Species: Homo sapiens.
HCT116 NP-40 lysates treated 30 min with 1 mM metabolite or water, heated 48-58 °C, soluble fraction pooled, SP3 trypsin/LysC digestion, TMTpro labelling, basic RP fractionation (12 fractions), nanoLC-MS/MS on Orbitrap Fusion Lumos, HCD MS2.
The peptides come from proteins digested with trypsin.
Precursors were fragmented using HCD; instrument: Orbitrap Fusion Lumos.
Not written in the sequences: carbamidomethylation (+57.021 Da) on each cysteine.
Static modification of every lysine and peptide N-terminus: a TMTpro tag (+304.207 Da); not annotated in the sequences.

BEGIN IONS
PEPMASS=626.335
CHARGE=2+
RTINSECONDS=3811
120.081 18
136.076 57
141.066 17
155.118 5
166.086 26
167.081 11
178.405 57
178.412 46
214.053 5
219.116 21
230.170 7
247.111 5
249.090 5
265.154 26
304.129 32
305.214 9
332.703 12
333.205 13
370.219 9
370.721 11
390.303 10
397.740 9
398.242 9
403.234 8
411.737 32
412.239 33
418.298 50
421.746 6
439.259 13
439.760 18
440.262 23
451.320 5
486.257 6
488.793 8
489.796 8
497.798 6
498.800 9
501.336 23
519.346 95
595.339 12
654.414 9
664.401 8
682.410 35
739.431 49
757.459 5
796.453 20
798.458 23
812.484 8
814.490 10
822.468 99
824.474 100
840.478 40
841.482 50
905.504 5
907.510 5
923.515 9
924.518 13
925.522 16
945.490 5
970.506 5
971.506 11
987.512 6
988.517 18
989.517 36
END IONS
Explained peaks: 166.086: y1 +F, 265.154: y2 +V, 418.298: b1 +L, 519.346: b2 +T, 682.410: b3 +Y, 739.431: b4 +G, 840.478: b5 +T, 987.512: b6 +M[Oxidation], 501.336: b2-18, 664.401: b3-18, 822.468: b5-18, 923.515: b6-64, 390.303: a1, 654.414: a3, 812.484: a5, 219.116: internal M[Oxidation]V-28, 247.111: internal M[Oxidation]V, 249.090: internal TM[Oxidation], 120.081: imm(F), 136.076: imm(Y), 305.214: cleaved tag
Top candidate: LTYGTM[Oxidation]VF (secure, 99%)
Modified residues: oxidation on M6; Bond coverage: 7 of 7; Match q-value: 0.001; Measured neutral mass: 1250.655 Da; Termini: one end was not made by the enzyme; Residues the ladder does not order: none